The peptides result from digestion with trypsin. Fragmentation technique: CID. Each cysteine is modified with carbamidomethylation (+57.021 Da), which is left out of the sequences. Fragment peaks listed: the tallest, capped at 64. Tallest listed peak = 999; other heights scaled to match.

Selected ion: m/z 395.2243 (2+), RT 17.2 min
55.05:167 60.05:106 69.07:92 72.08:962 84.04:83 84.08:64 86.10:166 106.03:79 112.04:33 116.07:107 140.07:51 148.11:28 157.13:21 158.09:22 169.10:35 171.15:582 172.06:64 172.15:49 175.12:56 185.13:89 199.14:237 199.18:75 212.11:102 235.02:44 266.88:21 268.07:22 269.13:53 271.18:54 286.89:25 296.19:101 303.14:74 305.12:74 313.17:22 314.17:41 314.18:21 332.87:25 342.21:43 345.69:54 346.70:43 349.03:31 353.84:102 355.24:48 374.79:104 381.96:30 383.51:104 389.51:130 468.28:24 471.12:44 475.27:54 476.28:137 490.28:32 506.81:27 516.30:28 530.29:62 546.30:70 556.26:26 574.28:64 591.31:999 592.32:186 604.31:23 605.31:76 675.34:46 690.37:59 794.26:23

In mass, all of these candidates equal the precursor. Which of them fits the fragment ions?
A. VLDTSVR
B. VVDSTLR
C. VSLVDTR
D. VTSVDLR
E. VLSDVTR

Pick B, VVDSTLR.

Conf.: 90%
Identified fragments:
* 175.12 = y1
* 476.28 = y4
* 591.31 = y5
* 690.37 = y6
* 345.69 = y6(2+)
* 199.14 = b2
* 314.17 = b3
* 158.09 = y1-NH3
* 271.18 = y2-NH3
* 574.28 = y5-NH3
* 171.15 = a2
* 72.08 = V immonium
* 86.10 = L/I immonium
* 172.15 = a2 13C